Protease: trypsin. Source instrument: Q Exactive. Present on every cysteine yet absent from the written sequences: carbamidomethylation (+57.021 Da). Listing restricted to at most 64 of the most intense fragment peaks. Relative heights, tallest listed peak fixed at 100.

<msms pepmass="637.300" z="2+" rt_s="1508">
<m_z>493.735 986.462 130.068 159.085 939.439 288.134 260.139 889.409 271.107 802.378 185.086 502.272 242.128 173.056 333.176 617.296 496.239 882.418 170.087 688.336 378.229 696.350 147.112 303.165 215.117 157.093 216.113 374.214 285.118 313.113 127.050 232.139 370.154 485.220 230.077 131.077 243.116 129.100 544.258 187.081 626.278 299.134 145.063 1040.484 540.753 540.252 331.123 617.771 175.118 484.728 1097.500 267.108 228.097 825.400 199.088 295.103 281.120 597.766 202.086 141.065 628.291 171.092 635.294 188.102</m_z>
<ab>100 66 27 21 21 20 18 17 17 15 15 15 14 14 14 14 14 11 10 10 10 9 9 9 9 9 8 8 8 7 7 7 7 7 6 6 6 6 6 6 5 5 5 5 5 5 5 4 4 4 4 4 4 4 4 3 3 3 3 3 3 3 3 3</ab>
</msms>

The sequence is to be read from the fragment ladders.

The precursor ion (m/z 637.300, charge 2+) has a neutral mass of 1272.585 Da.

y ladder as read from the C-terminus, with water plus a proton (19.018) as the base:
y1 175.118: +156.100 = R
y2 232.139: +57.021 = G
y4 374.214: +142.075 = tentatively A + A
y5 502.272: +128.058 = Q
y6 617.296: +115.024 = D
y7 688.336: +71.040 = A
y8 802.378: +114.042 = N
y9 889.409: +87.031 = S
y10 986.462: +97.053 = P
Subtracting the last y ion from MH+: 287.13 = tentatively M + R, or T + W, order unknown

Sequence with mass gaps: [gap 287.13]PSNADQ[gap 142.075]GR.

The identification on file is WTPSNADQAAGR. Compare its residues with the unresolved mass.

287.13: WT, 287.127 by calculation
142.075: AA, 142.074 by calculation
Whole peptide: calculated 1272.585 Da, measured 1272.585.

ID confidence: very strong, 99%
Assignments:
493.735	y10 2+
986.462	y10
288.134	b2
260.139	a2
889.409	y9
802.378	y8
502.272	y5
617.296	y6
688.336	y7
374.214	y4
232.139	y2
485.220	y10-NH3 2+
544.258	y11 2+
299.134	int. PSN
175.118	y1
484.728	y10-H2O 2+
628.291	p-H2O 2+